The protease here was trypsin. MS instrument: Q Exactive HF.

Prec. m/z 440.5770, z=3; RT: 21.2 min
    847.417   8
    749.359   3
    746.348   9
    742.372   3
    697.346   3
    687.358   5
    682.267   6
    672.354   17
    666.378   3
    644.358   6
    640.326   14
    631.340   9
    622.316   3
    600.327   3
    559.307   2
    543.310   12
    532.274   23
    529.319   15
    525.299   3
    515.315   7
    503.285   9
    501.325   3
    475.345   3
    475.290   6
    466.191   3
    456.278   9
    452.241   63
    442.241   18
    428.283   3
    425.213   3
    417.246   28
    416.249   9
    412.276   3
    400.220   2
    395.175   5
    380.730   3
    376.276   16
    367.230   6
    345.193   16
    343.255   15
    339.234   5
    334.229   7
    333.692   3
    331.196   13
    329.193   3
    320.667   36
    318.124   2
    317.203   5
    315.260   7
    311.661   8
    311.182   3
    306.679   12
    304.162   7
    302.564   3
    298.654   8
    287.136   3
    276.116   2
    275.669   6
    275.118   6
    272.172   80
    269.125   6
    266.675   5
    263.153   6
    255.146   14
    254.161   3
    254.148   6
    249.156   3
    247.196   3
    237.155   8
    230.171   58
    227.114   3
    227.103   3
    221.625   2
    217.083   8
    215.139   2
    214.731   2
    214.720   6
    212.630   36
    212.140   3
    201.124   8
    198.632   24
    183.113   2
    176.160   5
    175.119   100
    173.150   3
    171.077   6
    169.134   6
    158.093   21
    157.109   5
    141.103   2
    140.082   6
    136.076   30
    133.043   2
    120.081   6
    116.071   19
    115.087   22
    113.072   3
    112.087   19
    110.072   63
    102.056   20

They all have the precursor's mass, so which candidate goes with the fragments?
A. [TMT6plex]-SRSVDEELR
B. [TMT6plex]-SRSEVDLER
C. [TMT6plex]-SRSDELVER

Answer: B
Looking at matched b and y ions, we get 6 for A, 10 for B and 5 for C.

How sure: very strong, 99%
Peak labels: 102.056 E immonium | 112.087 R-NH3 immonium | 157.109 y1-H2O | 158.093 y1-NH3 | 175.119 y1 | 230.171 intact tag | 237.155 b2++ | 287.136 y2-NH3 | 304.162 y2 | 317.203 b1 | 345.193 b4++ | 400.220 y3-NH3 | 417.246 y3 | 452.241 b6++ | 456.278 b2-NH3 | 532.274 y4 | 543.310 b3-NH3 | 631.340 y5 | 672.354 b4-NH3 | 742.372 y6-H2O | 847.417 y7